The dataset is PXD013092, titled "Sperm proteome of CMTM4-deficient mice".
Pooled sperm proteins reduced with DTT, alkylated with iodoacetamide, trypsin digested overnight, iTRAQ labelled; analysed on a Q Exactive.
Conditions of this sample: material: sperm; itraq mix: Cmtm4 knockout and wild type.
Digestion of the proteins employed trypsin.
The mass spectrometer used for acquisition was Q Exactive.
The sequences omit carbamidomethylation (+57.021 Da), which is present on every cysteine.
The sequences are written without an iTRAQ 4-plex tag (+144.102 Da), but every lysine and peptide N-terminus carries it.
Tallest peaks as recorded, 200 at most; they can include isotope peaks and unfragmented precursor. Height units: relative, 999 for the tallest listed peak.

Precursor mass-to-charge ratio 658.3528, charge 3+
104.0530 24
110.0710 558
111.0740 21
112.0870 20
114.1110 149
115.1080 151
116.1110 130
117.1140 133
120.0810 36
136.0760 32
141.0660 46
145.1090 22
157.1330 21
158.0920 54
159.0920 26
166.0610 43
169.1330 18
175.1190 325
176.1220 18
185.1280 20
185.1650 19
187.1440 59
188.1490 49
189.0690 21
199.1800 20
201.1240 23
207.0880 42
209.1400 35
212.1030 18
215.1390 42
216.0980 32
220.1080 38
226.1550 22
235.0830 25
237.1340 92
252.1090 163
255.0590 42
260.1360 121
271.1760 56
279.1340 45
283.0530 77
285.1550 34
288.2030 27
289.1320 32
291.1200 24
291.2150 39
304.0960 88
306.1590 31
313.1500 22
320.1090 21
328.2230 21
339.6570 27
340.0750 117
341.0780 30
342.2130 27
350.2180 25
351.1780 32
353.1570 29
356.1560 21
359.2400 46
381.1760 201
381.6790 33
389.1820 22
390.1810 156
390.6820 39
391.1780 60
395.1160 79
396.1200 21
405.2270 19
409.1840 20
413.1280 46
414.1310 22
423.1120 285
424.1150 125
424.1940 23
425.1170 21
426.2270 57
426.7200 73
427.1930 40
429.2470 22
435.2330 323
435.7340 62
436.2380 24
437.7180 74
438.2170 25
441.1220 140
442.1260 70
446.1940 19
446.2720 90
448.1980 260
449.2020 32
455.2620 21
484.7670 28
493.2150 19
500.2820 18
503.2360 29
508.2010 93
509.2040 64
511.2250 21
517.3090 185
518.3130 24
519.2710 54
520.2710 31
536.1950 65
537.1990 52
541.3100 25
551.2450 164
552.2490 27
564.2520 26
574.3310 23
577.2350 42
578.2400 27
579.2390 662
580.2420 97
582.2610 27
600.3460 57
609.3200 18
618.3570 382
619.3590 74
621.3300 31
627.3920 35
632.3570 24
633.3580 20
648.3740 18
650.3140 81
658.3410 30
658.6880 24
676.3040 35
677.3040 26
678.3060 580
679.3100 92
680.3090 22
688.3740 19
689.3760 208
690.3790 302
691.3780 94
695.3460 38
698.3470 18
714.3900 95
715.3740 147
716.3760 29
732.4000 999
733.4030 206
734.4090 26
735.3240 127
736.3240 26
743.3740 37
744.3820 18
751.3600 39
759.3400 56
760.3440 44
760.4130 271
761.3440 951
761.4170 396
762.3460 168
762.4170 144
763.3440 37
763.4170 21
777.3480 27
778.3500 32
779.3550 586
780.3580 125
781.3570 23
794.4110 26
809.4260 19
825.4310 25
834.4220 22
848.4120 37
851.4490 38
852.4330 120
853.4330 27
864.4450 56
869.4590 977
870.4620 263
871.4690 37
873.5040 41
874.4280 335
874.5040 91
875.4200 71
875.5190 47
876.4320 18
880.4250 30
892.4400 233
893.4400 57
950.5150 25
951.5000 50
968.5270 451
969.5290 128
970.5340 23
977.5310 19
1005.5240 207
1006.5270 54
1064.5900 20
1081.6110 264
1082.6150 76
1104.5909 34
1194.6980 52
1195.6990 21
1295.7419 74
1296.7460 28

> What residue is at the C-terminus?
The residue is arginine (R).

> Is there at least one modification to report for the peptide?
Negative.

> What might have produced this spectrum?
DMGMVTILVHNTASALR
Assignment confidence: 0.99

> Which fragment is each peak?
[(732.40, "y7"), (869.46, "y8"), (761.34, "b6-H2O"), (579.24, "b4"), (779.36, "b6"), (678.31, "b5"), (110.07, "imm(H)"), (968.53, "y9"), (618.36, "y6"), (874.43, "b7-H2O"), (175.12, "y1"), (435.23, "y8++"), (1081.61, "y10"), (870.46, "y8 13C"), (448.20, "b3"), (892.44, "b7"), (1005.52, "b8"), (733.40, "y7 13C"), (517.31, "y5"), (762.35, "b6-H2O 13C"), (551.25, "a4"), (252.11, "HN internal"), (115.11, "reporter"), (114.11, "reporter"), (715.37, "y7-NH3"), (117.11, "reporter"), (116.11, "reporter"), (969.53, "y9 13C"), (780.36, "b6 13C"), (260.14, "b1"), (852.43, "y8-NH3"), (580.24, "b4 13C"), (714.39, "y7-H2O"), (237.13, "VH internal"), (679.31, "b5 13C"), (446.27, "y4"), (650.31, "a5"), (1082.62, "y10 13C"), (619.36, "y6 13C"), (1295.74, "y12"), (426.72, "y8-NH3++"), (435.73, "y8++ 13C"), (391.18, "b2"), (187.14, "TI-CO internal"), (600.35, "y6-H2O"), (426.23, "y8-H2O++"), (893.44, "b7 13C"), (271.18, "y2-NH3"), (864.45, "a7"), (1006.53, "b8 13C"), (158.09, "y1-NH3"), (1194.70, "y11"), (951.50, "y9-NH3"), (359.24, "y3"), (215.14, "TI internal"), (751.36, "a6"), (851.45, "y8-H2O"), (871.47, "y8 13C2"), (763.34, "b6-H2O 13C2"), (209.14, "VH-CO internal"), (1104.59, "b9"), (216.10, "NT internal"), (449.20, "b3 13C"), (351.18, "VHN internal"), (621.33, "b10++"), (353.16, "HNT internal"), (716.38, "y7-NH3 13C"), (484.77, "y9++"), (1296.75, "y12 13C"), (342.21, "y3-NH3"), (552.25, "a4 13C"), (288.20, "y2"), (853.43, "y8-NH3 13C"), (734.41, "y7 13C2"), (950.52, "y9-H2O"), (541.31, "y10++"), (350.22, "LVH internal"), (436.24, "y8++ 13C2"), (104.05, "imm(M)"), (518.31, "y5 13C"), (781.36, "b6 13C2"), (201.12, "VT internal"), (424.19, "HNTA internal"), (970.53, "y9 13C2"), (145.11, "cleaved tag"), (429.25, "y4-NH3"), (680.31, "b5 13C2"), (389.18, "GMVT internal"), (834.42, "b15-H2O++"), (111.07, "imm(H) 13C"), (157.13, "AL-CO internal"), (320.11, "MGM internal"), (189.07, "MG internal"), (1195.70, "y11 13C"), (328.22, "TIL internal"), (112.09, "imm(R-NH3)"), (185.13, "AL internal"), (1064.59, "y10-NH3"), (977.53, "a8"), (500.28, "y5-NH3"), (176.12, "y1 13C"), (648.37, "y12++")]